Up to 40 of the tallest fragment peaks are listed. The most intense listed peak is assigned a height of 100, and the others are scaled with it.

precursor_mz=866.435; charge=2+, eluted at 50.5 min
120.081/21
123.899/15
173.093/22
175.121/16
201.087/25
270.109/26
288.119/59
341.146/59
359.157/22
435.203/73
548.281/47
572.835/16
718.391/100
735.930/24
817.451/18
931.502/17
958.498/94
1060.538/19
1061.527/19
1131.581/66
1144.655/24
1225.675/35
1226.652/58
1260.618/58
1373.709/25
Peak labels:
y3 +C(+57.02)QK	435.203
y4 +L	548.281
y6 +GL	718.391
y7 +V	817.451
y8 +N	931.502
y9 +E	1060.538
y10 +A	1131.581
y11 +E	1260.618
y12 +L	1373.709
b2 +AE	201.087
b3 +S	288.119
b4 +A	359.157
b3-H2O	270.109
b4-H2O	341.146
a2	173.093
Peptide call: AESALEAENVGLLC(+57.02)QK 0.99
PTMs: carbamidomethylation on C14
Formula: C72H122N20O27S
Calculated mass: 1730.8509 Da
Cleavages seen: 11 of 15
Protein match: tRNA(Ile)-lysidine synthase (tilS, Q57BI8)
Location: 61-76
Order not shown by the fragments: A1-E2, G11-L12, C14-K16

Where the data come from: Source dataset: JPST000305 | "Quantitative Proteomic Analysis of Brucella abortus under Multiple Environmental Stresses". The biological material was derived from Brucella abortus. Conditions of this sample: strain: 104-M; material: cells. Cleaved with trypsin. The mass spectrometer used for acquisition was Q Exactive.